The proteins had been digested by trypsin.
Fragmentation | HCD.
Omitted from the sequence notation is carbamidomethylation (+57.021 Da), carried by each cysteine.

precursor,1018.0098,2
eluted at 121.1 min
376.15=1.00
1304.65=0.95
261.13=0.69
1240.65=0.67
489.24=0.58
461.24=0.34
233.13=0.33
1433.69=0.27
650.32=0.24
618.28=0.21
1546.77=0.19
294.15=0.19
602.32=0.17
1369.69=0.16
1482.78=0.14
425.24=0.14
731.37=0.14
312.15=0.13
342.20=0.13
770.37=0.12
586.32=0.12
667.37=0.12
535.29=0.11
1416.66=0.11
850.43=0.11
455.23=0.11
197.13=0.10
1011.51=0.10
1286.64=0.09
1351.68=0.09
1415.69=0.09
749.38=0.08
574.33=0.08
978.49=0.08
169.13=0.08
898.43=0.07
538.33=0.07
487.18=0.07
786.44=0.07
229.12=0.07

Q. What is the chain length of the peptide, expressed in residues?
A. 17 residues in total.

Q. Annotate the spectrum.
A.
mz,ion
294.15,y2
535.29,y4
650.32,y5
749.38,y6
850.43,y7
978.49,y8
1304.65,y11
1433.69,y12
1546.77,y13
261.13,b2
376.15,b3
489.24,b4
602.32,b5
731.37,b6
1286.64,b11
586.32,y5-64
786.44,y7-64
1240.65,y11-64
1369.69,y12-64
1415.69,y12-18
1416.66,y12-17
1482.78,y13-64
197.13,b2-64
312.15,b3-64
425.24,b4-64
233.13,a2
461.24,a4
574.33,a5
229.12,internal-LD
342.20,internal-LDI
455.23,internal-PTQQ

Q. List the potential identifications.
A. M[+15.9949]LDILEPTQQTVDQLM[+15.9949]K
Assignment confidence: near certain
Other possibilities: n/a